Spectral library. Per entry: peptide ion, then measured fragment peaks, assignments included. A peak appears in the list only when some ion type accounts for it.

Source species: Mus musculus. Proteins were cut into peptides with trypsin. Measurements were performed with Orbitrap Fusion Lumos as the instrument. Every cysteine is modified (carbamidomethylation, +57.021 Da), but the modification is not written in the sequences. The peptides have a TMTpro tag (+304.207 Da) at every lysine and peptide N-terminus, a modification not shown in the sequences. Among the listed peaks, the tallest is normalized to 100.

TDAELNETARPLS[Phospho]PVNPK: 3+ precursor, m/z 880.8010
169.133	4	int. PV-CO
197.128	6	int. PV
305.214	33	cleaved tag
406.262	12	b1
451.320	55	y1
521.289	30	b2
548.372	100	y2
592.326	4	b3
645.390	6	y3-NH3
662.415	23	y3
682.920	5	y10-H3PO4 2+
693.374	4	a4
721.368	25	b4
834.451	20	b5
858.536	36	y5
927.561	4	y6-H3PO4
948.494	7	b6
1077.537	9	b7
1137.695	5	y8-H3PO4
1388.692	6	b10-NH3
1405.724	24	b10
1465.878	10	y11-H3PO4
1615.864	10	b12
1684.882	76	b13-H3PO4
1995.041	35	b16-H3PO4
2022.126	14	y16-H3PO4
Posterior probability: 99%

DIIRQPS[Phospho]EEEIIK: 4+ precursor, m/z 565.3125
305.214	19	cleaved tag
401.759	7	b4 2+
420.241	9	b1
451.320	100	y1
465.788	7	b5 2+
533.325	5	b2
677.489	3	y3
726.855	5	b9 2+
802.511	3	b4
1096.643	10	b7-H3PO4
1225.684	21	b8-H3PO4
1354.725	26	b9-H3PO4
1483.770	46	b10-H3PO4
1581.747	11	b10
1596.855	4	b11-H3PO4
Posterior probability: 99%

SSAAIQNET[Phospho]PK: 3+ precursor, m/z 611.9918
305.214	10	cleaved tag
316.208	4	y3-H3PO4 2+
392.246	4	b1
451.320	26	y1
479.278	4	b2
548.372	73	y2
593.358	8	a4
621.352	100	b4
631.409	11	y3-H3PO4
706.441	7	a5
734.436	37	b5
760.450	4	y4-H3PO4
862.494	13	b6
874.495	4	y5-H3PO4
Posterior probability: 99%